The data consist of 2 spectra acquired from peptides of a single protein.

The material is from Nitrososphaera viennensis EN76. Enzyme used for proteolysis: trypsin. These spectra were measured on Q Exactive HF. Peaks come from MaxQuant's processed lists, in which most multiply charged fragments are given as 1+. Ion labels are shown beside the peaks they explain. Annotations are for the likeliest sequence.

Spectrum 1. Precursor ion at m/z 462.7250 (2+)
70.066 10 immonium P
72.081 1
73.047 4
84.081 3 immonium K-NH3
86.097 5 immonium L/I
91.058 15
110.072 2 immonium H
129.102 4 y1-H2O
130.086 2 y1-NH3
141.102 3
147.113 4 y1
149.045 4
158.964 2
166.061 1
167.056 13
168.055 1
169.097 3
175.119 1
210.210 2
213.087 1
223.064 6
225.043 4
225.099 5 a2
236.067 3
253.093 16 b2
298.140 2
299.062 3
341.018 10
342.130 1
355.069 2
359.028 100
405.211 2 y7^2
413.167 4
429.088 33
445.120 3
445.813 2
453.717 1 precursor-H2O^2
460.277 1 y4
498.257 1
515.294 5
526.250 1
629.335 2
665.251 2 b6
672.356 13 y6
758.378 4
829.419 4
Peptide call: DHPDEALK
Estimated probability: 99%

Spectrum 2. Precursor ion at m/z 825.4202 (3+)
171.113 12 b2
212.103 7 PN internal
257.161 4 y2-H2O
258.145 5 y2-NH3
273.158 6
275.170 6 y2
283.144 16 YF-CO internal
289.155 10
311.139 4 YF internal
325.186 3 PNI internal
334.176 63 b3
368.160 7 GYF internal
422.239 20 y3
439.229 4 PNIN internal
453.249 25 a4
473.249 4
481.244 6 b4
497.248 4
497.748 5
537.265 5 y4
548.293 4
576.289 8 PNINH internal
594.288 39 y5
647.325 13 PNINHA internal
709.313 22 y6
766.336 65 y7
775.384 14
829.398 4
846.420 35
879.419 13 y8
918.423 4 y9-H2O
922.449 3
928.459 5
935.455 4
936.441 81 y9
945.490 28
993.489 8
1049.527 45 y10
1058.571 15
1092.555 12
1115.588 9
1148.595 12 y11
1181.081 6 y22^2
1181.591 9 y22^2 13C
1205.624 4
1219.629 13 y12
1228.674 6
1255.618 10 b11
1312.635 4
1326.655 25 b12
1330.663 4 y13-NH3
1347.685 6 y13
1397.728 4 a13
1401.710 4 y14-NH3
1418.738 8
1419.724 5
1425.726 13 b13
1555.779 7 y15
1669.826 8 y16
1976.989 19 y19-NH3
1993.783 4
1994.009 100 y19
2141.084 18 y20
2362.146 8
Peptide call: IGYFPNINHAQAVIGLGN[Deamidated]GDFQK
Estimated probability: 99%

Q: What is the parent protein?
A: ABC uptake transporter, substrate-binding protein (NVIE_024150, A0A060HND3).

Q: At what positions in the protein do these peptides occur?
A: IGYFPNINHAQAVIGLGNGDFQK (56-78), DHPDEALK (279-286).

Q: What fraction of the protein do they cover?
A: Coverage by residue: 31 of 364 (9%).